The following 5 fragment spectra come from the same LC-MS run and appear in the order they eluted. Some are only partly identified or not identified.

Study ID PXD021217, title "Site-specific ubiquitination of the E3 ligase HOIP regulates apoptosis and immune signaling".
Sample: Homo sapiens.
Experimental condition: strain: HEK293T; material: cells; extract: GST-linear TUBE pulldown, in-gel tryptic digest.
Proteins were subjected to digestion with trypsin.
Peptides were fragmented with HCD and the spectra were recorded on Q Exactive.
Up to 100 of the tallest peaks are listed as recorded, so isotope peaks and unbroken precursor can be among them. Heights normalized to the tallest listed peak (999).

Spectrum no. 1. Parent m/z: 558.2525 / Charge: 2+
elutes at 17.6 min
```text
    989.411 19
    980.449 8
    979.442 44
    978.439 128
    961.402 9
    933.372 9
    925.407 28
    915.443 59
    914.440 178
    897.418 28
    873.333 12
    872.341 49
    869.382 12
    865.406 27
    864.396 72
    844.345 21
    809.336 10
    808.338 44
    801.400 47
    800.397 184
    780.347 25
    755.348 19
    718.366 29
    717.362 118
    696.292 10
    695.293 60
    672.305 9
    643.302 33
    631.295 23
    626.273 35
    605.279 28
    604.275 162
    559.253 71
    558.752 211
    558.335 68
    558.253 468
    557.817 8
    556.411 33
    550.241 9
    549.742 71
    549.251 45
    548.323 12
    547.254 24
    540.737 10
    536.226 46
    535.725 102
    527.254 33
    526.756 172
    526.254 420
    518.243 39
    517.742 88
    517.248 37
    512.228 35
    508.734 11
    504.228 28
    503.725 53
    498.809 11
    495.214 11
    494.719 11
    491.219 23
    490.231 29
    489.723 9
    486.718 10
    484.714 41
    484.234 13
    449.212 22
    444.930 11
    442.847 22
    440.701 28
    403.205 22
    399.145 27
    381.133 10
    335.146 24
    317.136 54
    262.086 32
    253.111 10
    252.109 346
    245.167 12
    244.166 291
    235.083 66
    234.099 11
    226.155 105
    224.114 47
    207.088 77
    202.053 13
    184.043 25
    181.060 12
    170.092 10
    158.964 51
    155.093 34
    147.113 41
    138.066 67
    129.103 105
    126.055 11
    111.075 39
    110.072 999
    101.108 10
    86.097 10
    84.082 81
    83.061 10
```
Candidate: unassigned

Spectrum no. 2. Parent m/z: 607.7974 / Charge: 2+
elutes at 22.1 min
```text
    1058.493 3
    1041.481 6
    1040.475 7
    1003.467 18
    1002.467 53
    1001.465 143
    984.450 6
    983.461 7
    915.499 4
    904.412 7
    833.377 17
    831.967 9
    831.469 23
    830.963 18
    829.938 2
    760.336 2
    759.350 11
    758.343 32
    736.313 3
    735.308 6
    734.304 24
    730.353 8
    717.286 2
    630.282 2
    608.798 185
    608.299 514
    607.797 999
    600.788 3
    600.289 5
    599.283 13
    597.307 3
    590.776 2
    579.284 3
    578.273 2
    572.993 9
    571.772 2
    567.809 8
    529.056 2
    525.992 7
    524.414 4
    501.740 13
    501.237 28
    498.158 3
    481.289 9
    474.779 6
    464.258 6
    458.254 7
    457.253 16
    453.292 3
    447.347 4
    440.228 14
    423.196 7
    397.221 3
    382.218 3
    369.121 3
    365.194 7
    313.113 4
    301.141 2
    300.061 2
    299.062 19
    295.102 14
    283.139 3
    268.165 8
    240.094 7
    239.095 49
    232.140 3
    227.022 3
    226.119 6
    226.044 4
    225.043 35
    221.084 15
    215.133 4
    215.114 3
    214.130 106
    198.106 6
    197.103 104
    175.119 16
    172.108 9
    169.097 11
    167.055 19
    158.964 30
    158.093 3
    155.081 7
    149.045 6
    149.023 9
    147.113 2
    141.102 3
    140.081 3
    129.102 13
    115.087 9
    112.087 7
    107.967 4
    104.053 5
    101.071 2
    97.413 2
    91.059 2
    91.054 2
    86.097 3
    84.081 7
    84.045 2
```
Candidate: GRPAVC[+45.9877]QPQGR
Confidence in the match: fairly confident
Taxon: Homo sapiens
Peak identities:
Q-NH3 immonium: 84.045
Q immonium: 101.071
R-NH3 immonium: 112.087
internal PA-CO: 141.102
y1-NH3+: 158.093
internal PA: 169.097
y1+: 175.119
b2-NH3+: 197.103
b2-NH3+ iso1: 198.106
b2+: 214.130
y2-NH3+: 215.114
b2+ iso1: 215.133
internal QP: 226.119
y2+: 232.140
internal PAV: 268.165
internal PQG: 283.139
b4-NH3+: 365.194
b4+: 382.218
y4-NH3+: 440.228
a5+: 453.292
y4+: 457.253
y4+ iso1: 458.254
b5-NH3+: 464.258
b5+: 481.289
y9++: 501.237
y9++ iso1: 501.740
y10++: 579.284
precursor-NH3++: 599.283
precursor++: 607.797
precursor++ iso1: 608.299
precursor++ iso2: 608.798
b6+: 630.282
y6-NH3+: 717.286
a7+: 730.353
y6+: 734.304
y6+ iso1: 735.308
y6+ iso2: 736.313
b7+: 758.343
b7+ iso1: 759.350
y7+: 833.377
y8+: 904.412
b9+: 983.461
y9-NH3+: 984.450
y9+: 1001.465
y9+ iso1: 1002.467
y9+ iso2: 1003.467
b10+: 1040.475
b10+ iso1: 1041.481

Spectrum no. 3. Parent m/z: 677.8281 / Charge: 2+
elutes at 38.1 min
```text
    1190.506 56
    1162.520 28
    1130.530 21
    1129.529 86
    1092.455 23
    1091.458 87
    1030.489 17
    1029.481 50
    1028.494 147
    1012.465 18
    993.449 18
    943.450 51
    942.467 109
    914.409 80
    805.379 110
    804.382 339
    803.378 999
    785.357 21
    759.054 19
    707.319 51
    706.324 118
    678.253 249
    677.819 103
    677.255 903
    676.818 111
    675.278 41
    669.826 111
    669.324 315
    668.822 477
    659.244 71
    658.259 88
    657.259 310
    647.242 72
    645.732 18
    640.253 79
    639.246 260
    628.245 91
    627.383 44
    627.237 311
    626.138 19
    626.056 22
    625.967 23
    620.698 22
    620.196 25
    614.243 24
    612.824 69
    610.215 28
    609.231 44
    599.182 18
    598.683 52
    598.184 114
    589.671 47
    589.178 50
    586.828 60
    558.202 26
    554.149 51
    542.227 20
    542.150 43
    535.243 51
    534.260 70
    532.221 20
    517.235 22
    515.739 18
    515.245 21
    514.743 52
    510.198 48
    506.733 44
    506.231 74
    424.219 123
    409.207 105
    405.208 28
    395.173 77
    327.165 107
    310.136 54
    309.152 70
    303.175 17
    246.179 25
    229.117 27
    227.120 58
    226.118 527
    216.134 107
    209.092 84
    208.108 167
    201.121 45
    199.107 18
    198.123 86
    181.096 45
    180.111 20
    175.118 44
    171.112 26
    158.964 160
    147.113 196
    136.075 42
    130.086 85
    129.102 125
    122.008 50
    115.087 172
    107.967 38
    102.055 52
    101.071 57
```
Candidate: QPTPQPPVDC[+45.9877]VK
Confidence in the match: fairly confident
Taxon: Homo sapiens
Peak identities:
a1+: 101.071
y1-H2O+: 129.102
y1-NH3+: 130.086
y1+: 147.113
internal PT-CO: 171.112
internal PT-H2O: 181.096
a2+: 198.123
internal PT: 199.107
b2-H2O+: 208.108
b2-NH3+: 209.092
b2+: 226.118
b2+ iso1: 227.120
y2+: 246.179
b3-H2O+: 309.152
b3-NH3+: 310.136
b3+: 327.165
y3+: 395.173
internal PPVD: 409.207
b4+: 424.219
y9-NH3++: 506.231
y9-NH3++ iso1: 506.733
y4+: 510.198
y9++: 514.743
y9++ iso1: 515.245
b5-H2O+: 534.260
b5-NH3+: 535.243
internal PPVDC[+45.9877]: 558.202
precursor-H2O++: 668.822
precursor-H2O++ iso1: 669.324
precursor-H2O++ iso2: 669.826
y6+: 706.324
y7-H2O+: 785.357
y7+: 803.378
y7+ iso1: 804.382
y7+ iso2: 805.379
y8-NH3+: 914.409
b9-H2O+: 942.467
b9-NH3+: 943.450
y9+: 1028.494
b10-H2O+: 1091.458
b10-H2O+ iso1: 1092.455
y10+: 1129.529
y10+ iso1: 1130.530

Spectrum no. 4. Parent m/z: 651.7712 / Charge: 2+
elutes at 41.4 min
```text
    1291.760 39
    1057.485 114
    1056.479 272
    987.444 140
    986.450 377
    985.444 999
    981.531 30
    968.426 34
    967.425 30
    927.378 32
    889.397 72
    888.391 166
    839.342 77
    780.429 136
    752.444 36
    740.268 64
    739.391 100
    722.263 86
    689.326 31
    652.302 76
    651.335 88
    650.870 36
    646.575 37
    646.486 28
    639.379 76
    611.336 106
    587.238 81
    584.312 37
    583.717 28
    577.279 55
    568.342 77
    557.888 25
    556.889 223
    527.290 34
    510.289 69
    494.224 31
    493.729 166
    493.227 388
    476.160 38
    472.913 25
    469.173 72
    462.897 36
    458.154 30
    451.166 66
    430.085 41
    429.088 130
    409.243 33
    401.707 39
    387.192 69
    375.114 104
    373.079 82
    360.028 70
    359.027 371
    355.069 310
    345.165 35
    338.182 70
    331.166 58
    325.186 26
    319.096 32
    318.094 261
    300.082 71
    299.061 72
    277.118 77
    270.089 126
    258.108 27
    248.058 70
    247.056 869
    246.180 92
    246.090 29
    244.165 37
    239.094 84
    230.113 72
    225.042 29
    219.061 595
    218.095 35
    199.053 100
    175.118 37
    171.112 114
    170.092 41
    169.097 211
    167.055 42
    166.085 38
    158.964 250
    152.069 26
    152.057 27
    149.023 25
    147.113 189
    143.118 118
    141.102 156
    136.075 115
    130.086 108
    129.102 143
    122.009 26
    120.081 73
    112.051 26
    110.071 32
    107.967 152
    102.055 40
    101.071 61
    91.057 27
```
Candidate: C[+45.9877]PAPC[+45.9877]QTTYVK
Confidence in the match: fairly confident
Taxon: Homo sapiens
Peak identities:
Q immonium: 101.071
a1+: 122.009
y1-H2O+: 129.102
y1-NH3+: 130.086
Y immonium: 136.075
internal PA-CO: 141.102
y1+: 147.113
internal PA: 169.097
a2+: 219.061
internal QT: 230.113
y2+: 246.180
b2+: 247.056
b2+ iso1: 248.058
b3-H2O+: 300.082
b3+: 318.094
b3+ iso1: 319.096
internal PC[+45.9877]Q: 375.114
y3+: 409.243
internal PC[+45.9877]QT: 476.160
y8++: 493.227
y8++ iso1: 493.729
internal QTTY: 494.224
y4+: 510.289
y5+: 611.336
y6+: 739.391
internal PC[+45.9877]QTTY: 740.268
y7+: 888.391
y7+ iso1: 889.397
y8-H2O+: 967.425
y8-NH3+: 968.426
y8+: 985.444
y8+ iso1: 986.450
y9+: 1056.479
y9+ iso1: 1057.485

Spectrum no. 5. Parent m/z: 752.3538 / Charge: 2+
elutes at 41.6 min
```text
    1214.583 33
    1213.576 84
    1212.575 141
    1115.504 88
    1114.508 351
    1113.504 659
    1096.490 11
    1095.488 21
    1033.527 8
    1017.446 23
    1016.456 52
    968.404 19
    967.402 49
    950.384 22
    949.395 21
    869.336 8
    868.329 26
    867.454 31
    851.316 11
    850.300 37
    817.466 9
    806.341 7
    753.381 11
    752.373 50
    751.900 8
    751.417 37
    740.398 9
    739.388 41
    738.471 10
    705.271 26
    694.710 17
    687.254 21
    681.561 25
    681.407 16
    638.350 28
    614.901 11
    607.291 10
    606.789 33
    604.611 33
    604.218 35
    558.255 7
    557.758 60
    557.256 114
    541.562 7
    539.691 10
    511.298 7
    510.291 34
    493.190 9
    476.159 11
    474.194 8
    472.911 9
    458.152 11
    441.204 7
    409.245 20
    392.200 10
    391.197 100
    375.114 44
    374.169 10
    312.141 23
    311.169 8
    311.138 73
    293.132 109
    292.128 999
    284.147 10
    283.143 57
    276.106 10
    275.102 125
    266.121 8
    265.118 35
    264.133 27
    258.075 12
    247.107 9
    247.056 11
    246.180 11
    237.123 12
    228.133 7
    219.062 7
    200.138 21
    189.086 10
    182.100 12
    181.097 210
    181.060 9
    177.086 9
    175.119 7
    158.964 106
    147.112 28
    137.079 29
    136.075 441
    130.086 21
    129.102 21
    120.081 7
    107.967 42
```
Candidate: YQVPC[+45.9877]QTQTYVK
Confidence in the match: fairly confident
Taxon: Homo sapiens
Peak identities:
y1-H2O+: 129.102
y1-NH3+: 130.086
Y immonium: 136.075
Y immonium iso1: 137.079
y1+: 147.112
internal QV-CO: 200.138
internal PC[+45.9877]-CO: 219.062
internal QV: 228.133
internal TY-CO: 237.123
y2+: 246.180
internal PC[+45.9877]: 247.056
internal TY-H2O: 247.107
a2+: 264.133
internal TY: 265.118
internal TY iso1: 266.121
b2-NH3+: 275.102
b2-NH3+ iso1: 276.106
b2+: 292.128
b2+ iso1: 293.132
b3-NH3+: 374.169
internal PC[+45.9877]Q: 375.114
b3+: 391.197
b3+ iso1: 392.200
y3+: 409.245
internal PC[+45.9877]QT: 476.159
y4+: 510.291
y4+ iso1: 511.298
y9++: 557.256
y9++ iso1: 557.758
y9++ iso2: 558.255
internal PC[+45.9877]QTQ: 604.218
y10++: 606.789
y10++ iso1: 607.291
y5+: 638.350
internal PC[+45.9877]QTQT: 705.271
y7+: 867.454
y8+: 1016.456
y9-H2O+: 1095.488
y9-H2O+ iso1: 1096.490
y9+: 1113.504
y9+ iso1: 1114.508
y9+ iso2: 1115.504
y10+: 1212.575
y10+ iso1: 1213.576
y10+ iso2: 1214.583